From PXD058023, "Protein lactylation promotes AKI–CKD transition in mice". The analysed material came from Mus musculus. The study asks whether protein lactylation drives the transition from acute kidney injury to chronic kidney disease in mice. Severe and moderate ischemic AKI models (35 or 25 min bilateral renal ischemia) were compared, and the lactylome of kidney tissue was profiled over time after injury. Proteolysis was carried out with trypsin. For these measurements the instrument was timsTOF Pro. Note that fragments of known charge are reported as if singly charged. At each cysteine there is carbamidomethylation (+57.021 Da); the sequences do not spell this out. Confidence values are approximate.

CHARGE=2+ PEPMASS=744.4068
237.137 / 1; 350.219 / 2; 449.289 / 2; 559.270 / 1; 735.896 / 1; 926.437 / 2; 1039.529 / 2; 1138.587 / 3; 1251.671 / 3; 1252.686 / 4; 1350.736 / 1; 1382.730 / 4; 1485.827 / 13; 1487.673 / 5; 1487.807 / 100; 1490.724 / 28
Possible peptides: {"HVLVIENK(hib)YMR": "low, 40%"}
Fragment assignments:
237.137 / 1 (b2); 350.219 / 2 (b3); 449.289 / 2 (b4); 559.270 / 1 (?); 735.896 / 1 (parent-NH3++); 926.437 / 2 (y6); 1039.529 / 2 (y7); 1138.587 / 3 (y8); 1251.671 / 3 (y9); 1252.686 / 4 (?); 1350.736 / 1 (y10); 1382.730 / 4 (?); 1485.827 / 13 (?); 1487.673 / 5 (?); 1487.807 / 100 (parent); 1490.724 / 28 (?)